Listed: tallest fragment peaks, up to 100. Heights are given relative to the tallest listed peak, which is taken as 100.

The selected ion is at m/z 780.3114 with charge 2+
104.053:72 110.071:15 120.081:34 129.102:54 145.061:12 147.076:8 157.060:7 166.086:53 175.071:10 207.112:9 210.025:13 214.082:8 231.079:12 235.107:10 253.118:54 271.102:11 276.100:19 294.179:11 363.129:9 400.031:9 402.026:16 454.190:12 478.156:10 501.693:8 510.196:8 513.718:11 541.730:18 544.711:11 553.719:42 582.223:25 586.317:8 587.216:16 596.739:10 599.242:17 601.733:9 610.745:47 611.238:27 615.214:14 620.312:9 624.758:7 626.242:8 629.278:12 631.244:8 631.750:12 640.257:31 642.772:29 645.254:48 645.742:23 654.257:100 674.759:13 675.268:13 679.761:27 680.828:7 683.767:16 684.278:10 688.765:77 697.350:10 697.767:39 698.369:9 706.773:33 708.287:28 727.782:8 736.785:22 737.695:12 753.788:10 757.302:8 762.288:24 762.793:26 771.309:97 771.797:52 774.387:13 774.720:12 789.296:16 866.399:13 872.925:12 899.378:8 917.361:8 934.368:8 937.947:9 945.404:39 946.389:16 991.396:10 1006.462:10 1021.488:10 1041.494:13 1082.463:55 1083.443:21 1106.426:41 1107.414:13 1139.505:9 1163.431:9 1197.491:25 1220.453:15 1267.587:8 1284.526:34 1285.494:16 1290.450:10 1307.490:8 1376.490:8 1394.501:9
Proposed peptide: SGMSDHRYGDGGSSF (0.99)
Modified residues: none | Calculated monoisotopic mass: 1558.6107 Da | Precursor mass error: -1.6 ppm | Bond coverage: 14 of 14 | Source protein: Heterogeneous nuclear ribonucleoprotein H2 (HNRNPH2, P55795) | Position in protein: 269-283 | Species: Homo sapiens | Stretches of unproven order: none
Interpreted peaks: y(1) 166.086, y(2) 253.118, y(5) 454.190, y(7) 626.242, y(8) 789.296, y(9) 945.404, y(10) 1082.463, y(10)^2+ 541.730, y(11) 1197.491, y(11)^2+ 599.242, y(12) 1284.526, y(12)^2+ 642.772, y(13)^2+ 708.287, y(14)^2+ 736.785, b(2) 145.061, b(3) 276.100, b(4) 363.129, b(5) 478.156, b(6) 615.214, b(7) 771.309, b(8) 934.368, b(9) 991.396, b(10) 1106.426, b(10)^2+ 553.719, b(11) 1163.431, b(11)^2+ 582.223, b(12) 1220.453, b(12)^2+ 610.745, b(13) 1307.490, b(13)^2+ 654.257, b(14)^2+ 697.767, y(2)-H2O 235.107, y(14)-H2O^2+ 727.782, b(8)-NH3 917.361, b(10)-H2O^2+ 544.711, b(12)-H2O^2+ 601.733, b(13)-NH3 1290.450, b(13)-H2O^2+ 645.254, b(13)-NH3^2+ 645.742, b(14)-H2O^2+ 688.765, a(6) 587.216, p-NH3^2+ 771.797, internal-SS-CO 147.076, internal-SS-H2O 157.060, internal-SS 175.071, imm M 104.053, imm H 110.071, imm F 120.081

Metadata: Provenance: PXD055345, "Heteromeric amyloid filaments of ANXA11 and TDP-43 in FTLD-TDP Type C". The sample was taken from Homo sapiens. Conditions of this sample: material: prefrontal cortex, sarkosyl-insoluble filament extract; clinical group: FTLD-TDP type C; extract: sarkosyl-insoluble, chymotrypsin digest; fraction: 3. Digestion protease: chymotrypsin. For these measurements the instrument was Q Exactive Plus and fragmentation was done by HCD.